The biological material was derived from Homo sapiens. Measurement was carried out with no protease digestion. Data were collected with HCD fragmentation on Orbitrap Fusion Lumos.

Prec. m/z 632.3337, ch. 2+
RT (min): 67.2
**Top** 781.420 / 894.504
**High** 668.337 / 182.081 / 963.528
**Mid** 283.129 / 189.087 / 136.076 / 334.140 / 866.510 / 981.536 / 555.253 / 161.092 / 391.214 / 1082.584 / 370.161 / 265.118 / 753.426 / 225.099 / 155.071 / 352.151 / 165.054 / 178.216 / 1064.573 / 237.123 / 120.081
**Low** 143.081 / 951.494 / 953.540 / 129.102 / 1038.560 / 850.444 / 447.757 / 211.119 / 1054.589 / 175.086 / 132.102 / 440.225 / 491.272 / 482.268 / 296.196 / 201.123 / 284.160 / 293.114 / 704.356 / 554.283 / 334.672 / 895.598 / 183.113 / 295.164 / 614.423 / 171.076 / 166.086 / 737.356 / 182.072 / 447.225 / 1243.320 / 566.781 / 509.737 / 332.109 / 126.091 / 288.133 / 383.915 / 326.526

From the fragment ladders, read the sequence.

The 2+ precursor ion, m/z 632.3337, has neutral mass 1262.653 Da.

y series, reading in from the C-terminus, initial value water plus a proton (19.018):
y1 182.081: +163.063 = Y
y2 283.129: +101.048 = T
y3 370.161: +87.032 = S
Gap from the last y ion to MH+: 893.50 = a gap, not read here

b series, read from the N-terminus, beginning at a proton (1.007):
b(n) 440.225: +439.218 = a gap, not read here
b(n) 555.253: +115.028 = D
b(n) 668.337: +113.084 = L/I
b(n) 781.420: +113.083 = L/I
b(n) 894.504: +113.084 = L/I
b(n) 981.536: +87.032 = S
b(n) 1082.584: +101.048 = T
What remains between the final b ion and the whole peptide (MH+, less water)? 163.07 = Y

Partial sequence: {439.218}DLLLSTY. Each L may be isoleucine.

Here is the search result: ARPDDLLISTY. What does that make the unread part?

439.218 = ARPD (calculated 439.218)
The whole peptide comes to 1262.651 Da, against 1262.653 measured.

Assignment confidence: 99%
Assignments:
ion	m/z
Y immonium	136.076
internal ST-CO	161.092
internal ST-H2O	171.076
y1	182.081
internal IS-H2O	183.113
internal ST	189.087
internal IS	201.123
b2-NH3	211.119
y2-H2O	265.118
y2	283.129
b6++	334.672
y3-H2O	352.151
y3	370.161
b7++	391.214
b4	440.225
b8++	447.757
b9-H2O++	482.268
b9++	491.272
internal PDDLL	554.283
b5	555.253
b6	668.337
a7	753.426
b7	781.420
a8	866.510
b8	894.504
a9	953.540
b9-H2O	963.528
b9	981.536
a10	1054.589
b10-H2O	1064.573
b10	1082.584